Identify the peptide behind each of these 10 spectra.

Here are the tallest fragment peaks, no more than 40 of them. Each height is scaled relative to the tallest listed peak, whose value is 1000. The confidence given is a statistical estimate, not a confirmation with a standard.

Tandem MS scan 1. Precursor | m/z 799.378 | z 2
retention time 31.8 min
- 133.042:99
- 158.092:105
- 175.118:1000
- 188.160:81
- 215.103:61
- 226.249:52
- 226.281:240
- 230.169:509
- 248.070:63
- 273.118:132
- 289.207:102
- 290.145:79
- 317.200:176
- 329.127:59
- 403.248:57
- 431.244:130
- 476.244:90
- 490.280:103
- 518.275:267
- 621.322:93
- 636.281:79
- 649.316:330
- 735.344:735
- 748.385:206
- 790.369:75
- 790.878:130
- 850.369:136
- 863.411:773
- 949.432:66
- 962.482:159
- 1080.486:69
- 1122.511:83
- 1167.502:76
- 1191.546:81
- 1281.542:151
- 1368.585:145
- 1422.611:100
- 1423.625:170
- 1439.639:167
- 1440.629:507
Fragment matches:
m/z 175.12: y1
m/z 290.15: y2
m/z 476.24: y4
m/z 636.28: y5
m/z 735.34: y6
m/z 850.37: y7
m/z 949.43: y8
m/z 1080.49: y9
m/z 1167.50: y10
m/z 1281.54: y11
m/z 317.20: b1
m/z 431.24: b2
m/z 518.28: b3
m/z 649.32: b4
m/z 748.39: b5
m/z 863.41: b6
m/z 962.48: b7
m/z 1122.51: b8
m/z 1423.63: b11
m/z 158.09: y1-NH3
m/z 273.12: y2-NH3
m/z 1191.55: b9-H2O
m/z 289.21: a1
m/z 403.25: a2
m/z 490.28: a3
m/z 621.32: a4
m/z 790.37: prec-H2O^2
m/z 215.10: int. VD
m/z 248.07: int. C[Carbamidomethyl]S
m/z 133.04: Imm-C(cam)
m/z 230.17: whole tag
m/z 790.88: prec-H2O^2 iso1
Putative peptide: [TMT6plex]-SNSMVDVC[Carbamidomethyl]SVDR, almost certain
Modified residues: a TMT 6/10/11-plex tag on the N-terminus and carbamidomethylation on C8; Taxon: Homo sapiens; Neutral mass: 1596.741 Da; Order not shown by the fragments: S9-V10

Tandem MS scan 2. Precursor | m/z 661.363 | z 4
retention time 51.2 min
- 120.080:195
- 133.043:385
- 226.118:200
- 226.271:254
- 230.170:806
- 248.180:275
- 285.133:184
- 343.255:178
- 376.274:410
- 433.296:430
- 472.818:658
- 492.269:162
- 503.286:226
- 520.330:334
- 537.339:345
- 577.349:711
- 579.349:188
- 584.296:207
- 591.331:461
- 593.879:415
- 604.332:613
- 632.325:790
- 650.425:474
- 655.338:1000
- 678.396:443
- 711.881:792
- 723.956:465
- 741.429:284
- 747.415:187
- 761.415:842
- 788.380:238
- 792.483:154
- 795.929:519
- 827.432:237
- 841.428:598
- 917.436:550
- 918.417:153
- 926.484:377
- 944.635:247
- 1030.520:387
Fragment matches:
m/z 376.27: y1
m/z 433.30: y2
m/z 520.33: y3
m/z 577.35: y4
m/z 678.40: y5
m/z 655.34: b10^2
m/z 711.88: b11^2
m/z 761.42: b12^2
m/z 841.43: b13^2
m/z 926.48: b15^2
m/z 133.04: Imm-C(cam)
m/z 230.17: whole tag
Putative peptide: [TMT6plex]-GPPPARPEYDLVC[Carbamidomethyl]IGLTGSGK[TMT6plex], almost certain
Modified residues: a TMT 6/10/11-plex tag on the N-terminus, carbamidomethylation on C13 and a TMT 6/10/11-plex tag on K21; Taxon: Homo sapiens; Neutral mass: 2641.423 Da; Order not shown by the fragments: G1-D10, I14-G15

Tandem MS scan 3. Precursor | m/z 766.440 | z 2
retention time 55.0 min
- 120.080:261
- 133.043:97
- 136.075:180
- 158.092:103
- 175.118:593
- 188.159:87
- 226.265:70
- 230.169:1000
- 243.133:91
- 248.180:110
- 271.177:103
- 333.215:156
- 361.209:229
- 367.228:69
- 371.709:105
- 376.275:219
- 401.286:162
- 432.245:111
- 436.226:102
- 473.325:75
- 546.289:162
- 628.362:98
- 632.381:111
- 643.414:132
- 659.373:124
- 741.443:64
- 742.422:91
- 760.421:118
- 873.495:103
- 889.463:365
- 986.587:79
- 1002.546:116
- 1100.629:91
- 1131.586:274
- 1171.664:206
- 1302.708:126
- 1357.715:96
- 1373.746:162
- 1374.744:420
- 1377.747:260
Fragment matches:
m/z 175.12: y1
m/z 401.29: y3
m/z 643.41: y5
m/z 873.50: y7
m/z 986.59: y8
m/z 1100.63: y9
m/z 1171.66: y10
m/z 361.21: b1
m/z 432.25: b2
m/z 546.29: b3
m/z 659.37: b4
m/z 760.42: b5
m/z 889.46: b6
m/z 1002.55: b7
m/z 1131.59: b8
m/z 158.09: y1-NH3
m/z 271.18: y2-NH3
m/z 333.22: a1
m/z 243.13: int. EL
m/z 230.17: whole tag
Putative peptide: [TMT6plex]-MANLTELELIR, almost certain
Modified residues: a TMT 6/10/11-plex tag on the N-terminus; Taxon: Homo sapiens; Neutral mass: 1530.865 Da; Order not shown by the fragments: none

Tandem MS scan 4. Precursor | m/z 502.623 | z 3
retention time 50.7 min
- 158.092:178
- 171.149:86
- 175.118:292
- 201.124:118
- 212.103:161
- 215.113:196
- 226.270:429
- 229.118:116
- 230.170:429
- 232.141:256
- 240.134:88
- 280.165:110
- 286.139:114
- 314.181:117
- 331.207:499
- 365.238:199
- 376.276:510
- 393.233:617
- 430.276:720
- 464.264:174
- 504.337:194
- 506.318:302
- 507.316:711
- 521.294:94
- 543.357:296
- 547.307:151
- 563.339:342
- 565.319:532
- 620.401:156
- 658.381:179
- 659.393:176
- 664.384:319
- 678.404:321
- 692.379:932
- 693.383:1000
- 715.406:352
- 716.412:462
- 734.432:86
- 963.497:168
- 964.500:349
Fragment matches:
m/z 175.12: y1
m/z 232.14: y2
m/z 331.21: y3
m/z 430.28: y4
m/z 543.36: y5
m/z 658.38: y6
m/z 715.41: y7
m/z 393.23: b1
m/z 506.32: b2
m/z 563.34: b3
m/z 692.38: b4
m/z 963.50: b7
m/z 158.09: y1-NH3
m/z 215.11: y2-NH3
m/z 314.18: y3-NH3
m/z 365.24: a1
m/z 664.38: a4
m/z 201.12: int. EV-CO
m/z 229.12: int. EV
m/z 286.14: int. GEV
m/z 230.17: whole tag
Putative peptide: [TMT6plex]-YIGEVGDIVVGR, almost certain
Modified residues: a TMT 6/10/11-plex tag on the N-terminus; Taxon: Homo sapiens; Neutral mass: 1504.847 Da; Order not shown by the fragments: none

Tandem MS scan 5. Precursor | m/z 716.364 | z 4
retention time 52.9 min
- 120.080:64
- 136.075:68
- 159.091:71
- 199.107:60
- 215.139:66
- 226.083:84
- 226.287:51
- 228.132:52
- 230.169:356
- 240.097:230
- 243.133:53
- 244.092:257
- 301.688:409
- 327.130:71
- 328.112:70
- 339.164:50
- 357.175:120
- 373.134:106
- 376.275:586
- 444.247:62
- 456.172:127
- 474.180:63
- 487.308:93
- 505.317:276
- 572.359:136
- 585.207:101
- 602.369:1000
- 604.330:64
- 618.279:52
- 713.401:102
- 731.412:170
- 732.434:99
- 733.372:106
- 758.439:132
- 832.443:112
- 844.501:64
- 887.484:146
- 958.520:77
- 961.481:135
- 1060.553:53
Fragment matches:
m/z 376.28: y1
m/z 505.32: y2
m/z 602.37: y3
m/z 301.69: y3^2
m/z 731.41: y4
m/z 844.50: y5
m/z 373.13: b3
m/z 474.18: b4
m/z 487.31: y2-H2O
m/z 713.40: y4-H2O
m/z 240.10: b2-H2O
m/z 456.17: b4-H2O
m/z 585.21: b5-H2O
m/z 215.14: int. EL-CO
m/z 228.13: int. LN
m/z 243.13: int. EL
m/z 244.09: int. QD
m/z 339.16: int. ELN-H2O
m/z 357.18: int. ELN
m/z 604.33: int. DMK[TMT6plex]
m/z 733.37: int. DMK[TMT6plex]E
m/z 230.17: whole tag
Putative peptide: [Acetyl]-SQDTEVDMK[TMT6plex]EVELNELEPEK[TMT6plex], highly likely
Modified residues: acetylation on the N-terminus, a TMT 6/10/11-plex tag on K9 and a TMT 6/10/11-plex tag on K20; Taxon: Homo sapiens; Neutral mass: 2861.427 Da; Order not shown by the fragments: S1-D3, E5-E15

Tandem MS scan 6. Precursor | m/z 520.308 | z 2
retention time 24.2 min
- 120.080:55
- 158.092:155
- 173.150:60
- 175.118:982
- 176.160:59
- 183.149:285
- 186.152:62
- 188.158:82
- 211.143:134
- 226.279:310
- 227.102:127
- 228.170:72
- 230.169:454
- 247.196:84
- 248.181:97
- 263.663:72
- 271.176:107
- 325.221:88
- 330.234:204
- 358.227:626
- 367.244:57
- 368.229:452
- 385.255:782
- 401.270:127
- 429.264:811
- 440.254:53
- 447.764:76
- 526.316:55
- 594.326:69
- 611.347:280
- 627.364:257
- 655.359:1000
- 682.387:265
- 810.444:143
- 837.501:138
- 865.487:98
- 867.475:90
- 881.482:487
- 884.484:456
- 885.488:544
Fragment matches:
m/z 175.12: y1
m/z 385.26: y3
m/z 611.35: y5
m/z 682.39: y6
m/z 358.23: b1
m/z 429.26: b2
m/z 526.32: b3
m/z 655.36: b4
m/z 865.49: b6
m/z 158.09: y1-NH3
m/z 271.18: y2-NH3
m/z 367.24: y3-H2O
m/z 368.23: y3-NH3
m/z 594.33: y5-NH3
m/z 330.23: a1
m/z 401.27: a2
m/z 627.36: a4
m/z 837.50: a6
m/z 183.15: int. PL-CO
m/z 211.14: int. PL
m/z 227.10: int. PE
m/z 230.17: whole tag
Putative peptide: [TMT6plex]-QAPEPLR, almost certain
Modified residues: a TMT 6/10/11-plex tag on the N-terminus; Taxon: Homo sapiens; Neutral mass: 1038.601 Da; Order not shown by the fragments: P5-L6

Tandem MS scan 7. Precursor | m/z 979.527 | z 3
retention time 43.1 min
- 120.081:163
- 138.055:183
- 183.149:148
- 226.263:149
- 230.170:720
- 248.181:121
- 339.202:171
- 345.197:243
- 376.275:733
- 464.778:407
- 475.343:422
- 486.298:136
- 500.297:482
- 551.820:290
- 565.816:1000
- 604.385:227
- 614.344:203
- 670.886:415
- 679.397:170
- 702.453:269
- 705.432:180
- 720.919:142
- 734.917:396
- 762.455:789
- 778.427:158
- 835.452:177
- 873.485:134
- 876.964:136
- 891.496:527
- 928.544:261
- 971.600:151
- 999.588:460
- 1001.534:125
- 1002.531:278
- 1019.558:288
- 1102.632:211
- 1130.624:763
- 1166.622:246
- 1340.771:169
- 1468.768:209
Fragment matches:
m/z 376.28: y1
m/z 475.34: y2
m/z 604.39: y3
m/z 705.43: y4
m/z 762.46: y5
m/z 891.50: y6
m/z 1019.56: y7
m/z 1166.62: y8
m/z 345.20: b1
m/z 702.45: b2
m/z 928.54: b4
m/z 464.78: b4^2
m/z 999.59: b5
m/z 500.30: b5^2
m/z 1130.62: b6
m/z 565.82: b6^2
m/z 614.34: b7^2
m/z 1340.77: b8
m/z 670.89: b8^2
m/z 734.92: b9^2
m/z 778.43: b10^2
m/z 835.45: b11^2
m/z 873.49: y6-H2O
m/z 1001.53: y7-H2O
m/z 1002.53: y7-NH3
m/z 876.96: b12-H2O^2
m/z 1102.63: a6
m/z 339.20: int. PLQ
m/z 120.08: Imm-F
m/z 230.17: whole tag
Putative peptide: [TMT6plex]-DK[TMT6plex]PEAMPLQSNTFQEGTEVK[TMT6plex], almost certain
Modified residues: a TMT 6/10/11-plex tag on the N-terminus, a TMT 6/10/11-plex tag on K2 and a TMT 6/10/11-plex tag on K20; Taxon: Homo sapiens; Neutral mass: 2935.559 Da; Order not shown by the fragments: P3-E4

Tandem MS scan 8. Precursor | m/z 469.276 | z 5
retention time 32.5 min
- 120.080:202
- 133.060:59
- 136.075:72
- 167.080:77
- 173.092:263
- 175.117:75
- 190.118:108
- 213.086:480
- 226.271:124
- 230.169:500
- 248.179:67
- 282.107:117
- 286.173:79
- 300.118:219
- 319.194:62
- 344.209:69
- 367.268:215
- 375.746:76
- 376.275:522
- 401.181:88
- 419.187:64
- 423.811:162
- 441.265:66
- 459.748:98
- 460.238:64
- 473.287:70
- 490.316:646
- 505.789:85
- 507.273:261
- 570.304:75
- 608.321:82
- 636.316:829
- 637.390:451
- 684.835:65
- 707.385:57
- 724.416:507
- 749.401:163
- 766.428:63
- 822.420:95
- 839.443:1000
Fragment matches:
m/z 376.28: y1
m/z 367.27: y2^2
m/z 423.81: y3^2
m/z 375.75: b2^2
m/z 441.27: b3^2
m/z 505.79: b4^2
m/z 570.30: b5^2
m/z 684.84: b7^2
m/z 136.08: Imm-Y
m/z 230.17: whole tag
Putative peptide: [TMT6plex]-K[TMT6plex]YMEENDQLK[TMT6plex]K[TMT6plex], almost certain
Modified residues: a TMT 6/10/11-plex tag on the N-terminus, a TMT 6/10/11-plex tag on K1, a TMT 6/10/11-plex tag on K10 and a TMT 6/10/11-plex tag on K11; Taxon: Homo sapiens; Neutral mass: 2341.344 Da; Order not shown by the fragments: K1-Y2, N6-D7

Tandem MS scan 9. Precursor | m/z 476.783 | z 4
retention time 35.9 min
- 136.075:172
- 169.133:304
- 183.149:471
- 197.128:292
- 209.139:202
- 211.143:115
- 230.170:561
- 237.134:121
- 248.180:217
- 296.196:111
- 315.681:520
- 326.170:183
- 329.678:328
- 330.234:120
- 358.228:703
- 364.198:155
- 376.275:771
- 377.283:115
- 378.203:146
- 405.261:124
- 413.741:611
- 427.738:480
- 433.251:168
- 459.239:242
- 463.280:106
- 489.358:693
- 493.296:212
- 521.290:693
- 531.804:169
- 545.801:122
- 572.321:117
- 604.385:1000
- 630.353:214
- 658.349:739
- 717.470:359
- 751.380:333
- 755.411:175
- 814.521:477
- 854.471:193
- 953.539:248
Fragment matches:
m/z 376.28: y1
m/z 489.36: y2
m/z 604.39: y3
m/z 717.47: y4
m/z 814.52: y5
m/z 358.23: b1
m/z 521.29: b2
m/z 658.35: b3
m/z 329.68: b3^2
m/z 378.20: b4^2
m/z 854.47: b5
m/z 427.74: b5^2
m/z 953.54: b6
m/z 545.80: b7^2
m/z 330.23: a1
m/z 493.30: a2
m/z 630.35: a3
m/z 169.13: int. PV-CO
m/z 183.15: int. PL-CO
m/z 197.13: int. PV
m/z 209.14: int. VH-CO
m/z 211.14: int. PL
m/z 237.13: int. VH
m/z 296.20: int. PVV
m/z 326.17: int. PLD
m/z 433.25: int. HPVV
m/z 136.08: Imm-Y
m/z 230.17: whole tag
Putative peptide: [TMT6plex]-QYHPVVHPLDLK[TMT6plex], almost certain
Modified residues: a TMT 6/10/11-plex tag on the N-terminus and a TMT 6/10/11-plex tag on K12; Taxon: Homo sapiens; Neutral mass: 1903.103 Da; Order not shown by the fragments: none

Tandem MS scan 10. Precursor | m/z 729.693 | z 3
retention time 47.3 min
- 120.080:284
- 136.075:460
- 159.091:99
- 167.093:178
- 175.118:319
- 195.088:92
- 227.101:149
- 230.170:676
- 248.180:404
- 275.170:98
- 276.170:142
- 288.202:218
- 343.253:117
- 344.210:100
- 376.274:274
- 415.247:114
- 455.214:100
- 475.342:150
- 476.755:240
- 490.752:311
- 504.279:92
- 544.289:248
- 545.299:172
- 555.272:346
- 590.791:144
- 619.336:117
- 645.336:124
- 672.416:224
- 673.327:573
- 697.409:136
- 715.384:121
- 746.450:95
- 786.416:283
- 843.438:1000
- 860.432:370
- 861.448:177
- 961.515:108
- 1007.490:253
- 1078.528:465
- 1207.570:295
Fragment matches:
m/z 175.12: y1
m/z 288.20: y2
m/z 545.30: y4
m/z 1007.49: y7
m/z 1078.53: y8
m/z 1207.57: y9
m/z 344.21: b1
m/z 415.25: b2
m/z 544.29: b3
m/z 673.33: b4
m/z 786.42: b5
m/z 843.44: b6
m/z 490.75: b7^2
m/z 555.27: b8^2
m/z 590.79: b9^2
m/z 645.34: a4
m/z 167.09: int. GH-CO
m/z 195.09: int. GH
m/z 120.08: Imm-F
m/z 159.09: Imm-W
m/z 230.17: whole tag
Putative peptide: [TMT6plex]-NAEELGHEAFWEQELR, almost certain
Modified residues: a TMT 6/10/11-plex tag on the N-terminus; Taxon: Homo sapiens; Neutral mass: 2186.057 Da; Order not shown by the fragments: F10-E12, Q13-E14

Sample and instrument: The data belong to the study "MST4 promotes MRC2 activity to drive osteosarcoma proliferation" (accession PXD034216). The sample was prepared from Homo sapiens. Conditions of this sample: strain: SaOS-2; material: osteosarcoma cells; tmt mix: MST4 overexpression and empty vector control, three replicates each. The enzyme used for digestion was trypsin. Precursors were fragmented using HCD; instrument: Orbitrap Fusion.